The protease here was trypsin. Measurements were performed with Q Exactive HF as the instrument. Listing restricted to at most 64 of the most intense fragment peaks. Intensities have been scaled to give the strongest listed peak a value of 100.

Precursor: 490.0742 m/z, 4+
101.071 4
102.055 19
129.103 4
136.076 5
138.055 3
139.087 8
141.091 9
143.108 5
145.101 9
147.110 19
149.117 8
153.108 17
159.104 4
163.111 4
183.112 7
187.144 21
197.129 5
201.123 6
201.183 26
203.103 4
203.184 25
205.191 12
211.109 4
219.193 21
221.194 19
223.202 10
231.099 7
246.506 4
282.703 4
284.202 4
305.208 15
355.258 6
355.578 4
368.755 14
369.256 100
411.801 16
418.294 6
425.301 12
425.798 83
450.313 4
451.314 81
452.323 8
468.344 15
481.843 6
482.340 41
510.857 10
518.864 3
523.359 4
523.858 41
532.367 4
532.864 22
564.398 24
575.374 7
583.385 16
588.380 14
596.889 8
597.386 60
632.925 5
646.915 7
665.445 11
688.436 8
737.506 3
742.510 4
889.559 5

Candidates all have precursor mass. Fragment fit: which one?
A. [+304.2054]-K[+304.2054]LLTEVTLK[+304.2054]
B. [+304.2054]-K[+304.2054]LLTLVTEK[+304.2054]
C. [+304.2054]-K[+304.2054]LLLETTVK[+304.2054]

Answer: A ([+304.2054]-K[+304.2054]LLTEVTLK[+304.2054]). b and y ions matched: 11 for A, 6 for B and 5 for C.

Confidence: almost certain, 99%
Ion assignments:
102.06	Imm-E
183.11	internal-VT-H2O
201.12	internal-VT
282.70	y2++
305.21	whole tag
369.26	b1++
425.80	b2++
451.31	y1
482.34	b3++
523.86	b4-H2O++
532.86	b4++
564.40	y2
588.38	b5-H2O++
597.39	b5++
646.92	b6++
665.45	y3
688.44	b7-H2O++
737.51	b1